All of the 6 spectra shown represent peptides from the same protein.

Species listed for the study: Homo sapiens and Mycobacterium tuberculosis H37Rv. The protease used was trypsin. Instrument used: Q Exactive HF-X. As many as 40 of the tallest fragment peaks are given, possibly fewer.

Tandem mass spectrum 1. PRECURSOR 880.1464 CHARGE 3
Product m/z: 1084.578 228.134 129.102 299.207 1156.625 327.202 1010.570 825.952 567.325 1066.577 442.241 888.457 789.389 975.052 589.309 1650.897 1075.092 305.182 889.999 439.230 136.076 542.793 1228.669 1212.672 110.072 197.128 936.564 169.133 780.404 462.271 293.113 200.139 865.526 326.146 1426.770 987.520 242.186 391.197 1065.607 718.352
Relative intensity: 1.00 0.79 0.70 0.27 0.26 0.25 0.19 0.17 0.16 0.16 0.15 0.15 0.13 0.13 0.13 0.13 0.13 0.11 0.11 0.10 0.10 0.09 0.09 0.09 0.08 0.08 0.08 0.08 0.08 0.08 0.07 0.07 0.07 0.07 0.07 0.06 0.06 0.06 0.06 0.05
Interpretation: GGLVYEAGLKPNNLKPVVAEFHGTK
Match confidence: 99%
Lower-ranked matches: none in contention
Marked peaks:
- 305.182: y3
- 442.241: y4
- 589.309: y5
- 718.352: y6
- 789.389: y7
- 888.457: y8
- 987.520: y9
- 1084.578: y10
- 542.793: y10++
- 1212.672: y11
- 1650.897: y15
- 825.952: y15++
- 889.999: y16++
- 975.052: y18++
- 1010.570: y19++
- 1075.092: y20++
- 1156.625: y21++
- 228.134: b3
- 327.202: b4
- 1426.770: b14
- 129.102: y1-H2O
- 1066.577: y10-H2O
- 200.139: a3
- 299.207: a4
- 169.133: int PV-CO
- 197.128: int PV
- 242.186: int LK
- 293.113: int YE
- 326.146: int PNN
- 439.230: int PNNL
- 567.325: int PNNLK
- 110.072: imm(H)
- 136.076: imm(Y)

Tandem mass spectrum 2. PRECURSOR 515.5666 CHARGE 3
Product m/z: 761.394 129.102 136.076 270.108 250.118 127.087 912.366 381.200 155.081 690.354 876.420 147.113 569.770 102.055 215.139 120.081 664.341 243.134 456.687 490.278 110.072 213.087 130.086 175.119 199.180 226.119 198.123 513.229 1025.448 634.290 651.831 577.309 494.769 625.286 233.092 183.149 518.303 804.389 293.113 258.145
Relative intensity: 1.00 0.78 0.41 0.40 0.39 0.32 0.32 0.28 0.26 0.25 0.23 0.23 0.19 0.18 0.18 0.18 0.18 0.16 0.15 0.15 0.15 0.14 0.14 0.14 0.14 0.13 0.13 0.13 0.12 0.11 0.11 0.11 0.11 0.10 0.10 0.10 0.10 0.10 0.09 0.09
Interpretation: NYELLC(cys)GDNTRK
Match confidence: 90%
Lower-ranked matches: none in contention
Marked peaks:
- 147.113: y1
- 518.303: y4
- 690.354: y6
- 456.687: y7++
- 1025.448: y8
- 513.229: y8++
- 569.770: y9++
- 634.290: y10++
- 912.366: b7
- 129.102: y1-H2O
- 130.086: y1-NH3
- 625.286: y10-H2O++
- 250.118: a2
- 102.055: imm(E)
- 136.076: imm(Y)

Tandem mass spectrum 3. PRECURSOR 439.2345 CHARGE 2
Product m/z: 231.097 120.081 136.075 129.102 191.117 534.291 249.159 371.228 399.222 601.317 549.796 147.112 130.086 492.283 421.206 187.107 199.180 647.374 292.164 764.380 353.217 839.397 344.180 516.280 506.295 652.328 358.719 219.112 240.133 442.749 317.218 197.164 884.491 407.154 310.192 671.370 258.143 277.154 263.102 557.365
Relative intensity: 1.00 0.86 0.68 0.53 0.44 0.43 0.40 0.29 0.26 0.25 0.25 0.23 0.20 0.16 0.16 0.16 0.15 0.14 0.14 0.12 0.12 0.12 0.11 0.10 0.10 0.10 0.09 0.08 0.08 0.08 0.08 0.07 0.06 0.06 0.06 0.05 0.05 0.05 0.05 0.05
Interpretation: LYKELPD
Match confidence: 95%
Lower-ranked matches: none in contention
Marked peaks:
- 231.097: y2
- 344.180: y3
- 601.317: y5
- 764.380: y6
- 277.154: b2
- 534.291: b4
- 647.374: b5
- 516.280: b4-H2O
- 249.159: a2
- 506.295: a4
- 353.217: int KEL-H2O
- 371.228: int KEL
- 421.206: int YKE
- 136.075: imm(Y)

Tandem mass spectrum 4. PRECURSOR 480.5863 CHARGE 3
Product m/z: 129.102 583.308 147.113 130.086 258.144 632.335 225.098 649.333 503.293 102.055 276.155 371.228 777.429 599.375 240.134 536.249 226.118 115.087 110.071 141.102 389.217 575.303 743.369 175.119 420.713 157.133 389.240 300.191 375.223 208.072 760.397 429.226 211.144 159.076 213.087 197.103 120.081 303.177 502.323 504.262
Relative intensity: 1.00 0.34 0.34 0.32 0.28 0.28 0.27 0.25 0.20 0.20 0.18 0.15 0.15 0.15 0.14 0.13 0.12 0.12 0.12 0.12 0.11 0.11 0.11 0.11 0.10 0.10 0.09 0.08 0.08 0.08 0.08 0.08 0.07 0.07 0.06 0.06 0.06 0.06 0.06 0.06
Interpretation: KELPDPQESIQR
Match confidence: 99%
Lower-ranked matches: none in contention
Marked peaks:
- 175.119: y1
- 303.177: y2
- 503.293: y4
- 632.335: y5
- 760.397: y6
- 429.226: y7++
- 258.144: b2
- 371.228: b3
- 583.308: b5
- 743.369: y6-NH3
- 420.713: y7-NH3++
- 240.134: b2-H2O
- 102.055: imm(E)

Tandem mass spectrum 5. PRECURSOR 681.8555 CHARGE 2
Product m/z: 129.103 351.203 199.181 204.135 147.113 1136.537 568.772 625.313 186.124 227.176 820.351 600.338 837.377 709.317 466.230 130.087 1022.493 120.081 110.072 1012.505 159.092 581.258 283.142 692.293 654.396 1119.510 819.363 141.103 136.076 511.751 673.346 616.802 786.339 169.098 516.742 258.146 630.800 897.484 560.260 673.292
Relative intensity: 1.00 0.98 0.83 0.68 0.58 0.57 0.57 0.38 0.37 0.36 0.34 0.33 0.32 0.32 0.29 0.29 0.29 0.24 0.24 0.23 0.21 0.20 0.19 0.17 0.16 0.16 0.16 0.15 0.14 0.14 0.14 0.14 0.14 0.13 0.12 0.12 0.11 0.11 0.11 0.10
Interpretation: ILNK(cam)QQDDFGK
Match confidence: 90%
Lower-ranked matches: none in contention
Marked peaks:
- 147.113: y1
- 204.135: y2
- 351.203: y3
- 466.230: y4
- 581.258: y5
- 709.317: y6
- 837.377: y7
- 1022.493: y8
- 511.751: y8++
- 1136.537: y9
- 568.772: y9++
- 625.313: y10++
- 227.176: b2
- 654.396: b5
- 897.484: b7
- 1012.505: b8
- 129.103: y1-H2O
- 130.087: y1-NH3
- 186.124: y2-H2O
- 692.293: y6-NH3
- 819.363: y7-H2O
- 820.351: y7-NH3
- 1119.510: y9-NH3
- 560.260: y9-NH3++
- 616.802: y10-NH3++
- 199.181: a2
- 673.346: precursor-NH3++
- 120.081: imm(F)

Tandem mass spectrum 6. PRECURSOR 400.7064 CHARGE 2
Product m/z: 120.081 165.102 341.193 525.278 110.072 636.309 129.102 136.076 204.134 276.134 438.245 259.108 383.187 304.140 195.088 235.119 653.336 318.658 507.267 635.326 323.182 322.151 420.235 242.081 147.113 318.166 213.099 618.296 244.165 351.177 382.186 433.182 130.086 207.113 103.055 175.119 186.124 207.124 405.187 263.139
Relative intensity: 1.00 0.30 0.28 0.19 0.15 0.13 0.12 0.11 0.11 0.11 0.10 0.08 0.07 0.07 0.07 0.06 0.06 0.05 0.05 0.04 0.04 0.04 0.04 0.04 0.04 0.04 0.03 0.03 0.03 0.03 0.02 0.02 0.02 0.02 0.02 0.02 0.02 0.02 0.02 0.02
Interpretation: FQSPHGK
Match confidence: 99%
Lower-ranked matches: none in contention
Marked peaks:
- 147.113: y1
- 204.134: y2
- 341.193: y3
- 438.245: y4
- 525.278: y5
- 263.139: y5++
- 653.336: y6
- 276.134: b2
- 129.102: y1-H2O
- 130.086: y1-NH3
- 186.124: y2-H2O
- 323.182: y3-H2O
- 420.235: y4-H2O
- 507.267: y5-H2O
- 635.326: y6-H2O
- 636.309: y6-NH3
- 318.166: y6-H2O++
- 318.658: y6-NH3++
- 259.108: b2-NH3
- 195.088: int HG
- 207.124: int PH-CO
- 235.119: int PH
- 304.140: int SPH-H2O
- 322.151: int SPH
- 110.072: imm(H)
- 120.081: imm(F)

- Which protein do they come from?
  Serotransferrin (TF, Q29443, Bos taurus).

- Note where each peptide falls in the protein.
  GGLVYEAGLKPNNLKPVVAEFHGTK (82-106), LYKELPD (153-159), KELPDPQESIQR (155-166), NYELLCGDNTRK (245-256), FQSPHGK (308-314), ILNKQQDDFGK (626-636).

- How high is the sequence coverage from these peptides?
  Residue count: 69 covered of 704 total (10%).